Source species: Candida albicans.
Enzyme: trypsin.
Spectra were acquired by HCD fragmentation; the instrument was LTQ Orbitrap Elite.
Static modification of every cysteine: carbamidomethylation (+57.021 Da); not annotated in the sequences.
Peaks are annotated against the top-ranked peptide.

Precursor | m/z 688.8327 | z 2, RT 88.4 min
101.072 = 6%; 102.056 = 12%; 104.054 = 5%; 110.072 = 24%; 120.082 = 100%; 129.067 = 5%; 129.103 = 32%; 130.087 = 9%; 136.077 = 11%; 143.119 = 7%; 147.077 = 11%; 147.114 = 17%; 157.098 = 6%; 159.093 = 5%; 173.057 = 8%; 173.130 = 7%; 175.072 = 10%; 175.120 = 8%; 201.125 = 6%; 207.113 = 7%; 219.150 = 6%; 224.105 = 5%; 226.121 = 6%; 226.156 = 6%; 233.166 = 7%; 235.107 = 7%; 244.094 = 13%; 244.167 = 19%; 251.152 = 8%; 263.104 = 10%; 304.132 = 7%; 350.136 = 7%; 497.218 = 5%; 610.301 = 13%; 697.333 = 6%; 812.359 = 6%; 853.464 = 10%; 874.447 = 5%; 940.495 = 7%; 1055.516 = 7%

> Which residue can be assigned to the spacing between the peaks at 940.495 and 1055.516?
Observed difference: 115.021. Matching residue: aspartate (D). Residue mass: 115.027.

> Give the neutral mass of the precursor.
M = (m/z − 1.00728) × 2 = 1375.651 Da.

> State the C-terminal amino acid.
Lysine, symbol K.

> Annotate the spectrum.
147.114 [y1 +K], 244.167 [y2 +P], 853.464 [y7], 940.495 [y8 +S], 1055.516 [y9 +D], 175.072 [b2 +SS], 129.103 [y1-H2O], 130.087 [y1-NH3], 226.156 [y2-H2O], 304.132 [b3-H2O], 147.077 [a2], 251.152 [int(HL)], 263.104 [int(FD)], 350.136 [int(SFD)], 497.218 [int(PFDH)], 610.301 [int(PFDHL)], 110.072 [imm(H)], 120.082 [imm(F)]

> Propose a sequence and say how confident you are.
SSFDSPFDHLPK
Chance of being right: 99%

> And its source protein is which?
Thioesterase domain-containing protein (CAALFM_C504770WA, Q5AK57), residues 23 to 34.